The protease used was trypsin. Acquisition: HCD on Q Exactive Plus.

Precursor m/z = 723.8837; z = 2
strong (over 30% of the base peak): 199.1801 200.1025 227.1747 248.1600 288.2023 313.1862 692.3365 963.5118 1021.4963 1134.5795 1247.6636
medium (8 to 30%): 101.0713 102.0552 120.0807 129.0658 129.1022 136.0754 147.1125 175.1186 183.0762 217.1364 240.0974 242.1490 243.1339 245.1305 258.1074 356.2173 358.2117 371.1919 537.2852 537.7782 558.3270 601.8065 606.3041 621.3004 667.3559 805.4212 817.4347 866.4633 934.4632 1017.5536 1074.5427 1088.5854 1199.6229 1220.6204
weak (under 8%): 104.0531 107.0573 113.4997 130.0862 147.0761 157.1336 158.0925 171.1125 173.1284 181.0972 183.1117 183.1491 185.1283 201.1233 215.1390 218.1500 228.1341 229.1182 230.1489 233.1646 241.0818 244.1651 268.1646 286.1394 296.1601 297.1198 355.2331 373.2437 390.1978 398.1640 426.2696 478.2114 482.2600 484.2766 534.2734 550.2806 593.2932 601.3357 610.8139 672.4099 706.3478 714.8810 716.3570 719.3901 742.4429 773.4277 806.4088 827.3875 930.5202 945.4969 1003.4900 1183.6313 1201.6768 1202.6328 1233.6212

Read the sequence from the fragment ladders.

Charge 2+ and m/z 723.8837 put the neutral mass of the precursor at 1445.753 Da.

y ladder as read from the C-terminus, with water plus a proton (19.018) as the base:
y1 175.1186: +156.1008 = R
y2 288.2023: +113.0837 = L/I
y4 534.2734: +246.0711 = a gap that may be D + M (this step gives no order)
y5 621.3004: +87.0270 = S
y6 692.3365: +71.0361 = A
y7 805.4212: +113.0847 = L/I
y8 934.4632: +129.0420 = E
y9 1021.4963: +87.0331 = S
y10 1134.5795: +113.0832 = L/I
y11 1247.6636: +113.0841 = L/I
From the last y ion up to MH+: 199.10 = a gap that may be A + Q (this step gives no order)

b series | from N-terminus | start H+ (1.007):
b2 200.1025: +199.0952 = a gap that may be A + Q (this step gives no order)
b3 313.1862: +113.0837 = L/I
b4 426.2696: +113.0834 = L/I

These singly charged ions give only part of the sequence: [199.0952 Da]LLSELAS[246.0711 Da]LR. I and L are not distinguished.

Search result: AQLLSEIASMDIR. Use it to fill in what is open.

- AQ: calculated 199.096, observed 199.0952
- MD: calculated 246.067, observed 246.0711
The peptide's calculated mass is 1445.755 Da.

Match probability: 0.99
Assigned peaks: b2 at 200.10; y9 at 1021.50; b3 at 313.19; y10 at 1134.58; y2 at 288.20; y6 at 692.34; y11 at 1247.66; y7 at 805.42; y8 at 934.46; y5 at 621.30; b2-NH3 at 183.08; y1 at 175.12; imm. Q at 101.07; imm. E at 102.06; b4 at 426.27; imm. M at 104.05; y4 at 534.27; y9-H2O at 1003.49; QLL internal at 355.23; prec-H2O(2+) at 714.88; b3-NH3 at 296.16; y1-NH3 at 158.09